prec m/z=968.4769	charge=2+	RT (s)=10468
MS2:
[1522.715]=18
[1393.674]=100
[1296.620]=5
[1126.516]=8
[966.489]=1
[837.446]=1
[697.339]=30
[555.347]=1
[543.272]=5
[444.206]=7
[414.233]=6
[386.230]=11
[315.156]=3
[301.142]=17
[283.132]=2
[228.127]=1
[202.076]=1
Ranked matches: {"VSNIEPGLC[+57.0215]ESEFSLVR": "45%", "VSNLEPGLC[+57.0215]ESEFSLVR": "45%"}
Leucine and isoleucine cannot be told apart here.
Measured neutral mass: 1934.939 Da
Explained peaks, taking the likeliest candidate: 414.233 -> b4, 444.206 -> int SNIE, 543.272 -> b5, 837.446 -> y7, 966.489 -> y8, 1126.516 -> y9, 1296.620 -> y11, 1393.674 -> y12, 1522.715 -> y13

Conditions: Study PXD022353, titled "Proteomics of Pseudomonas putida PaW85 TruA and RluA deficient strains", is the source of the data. The analysed material came from Pseudomonas putida KT2440. Sample conditions: strain: PaW85 (KT2440 isogenic); material: whole cells; genotype: truA deletion; medium: M9 glucose + casamino acids; time: mid-log phase. Cleavage enzyme: trypsin. Note that the instrument was LTQ Orbitrap XL.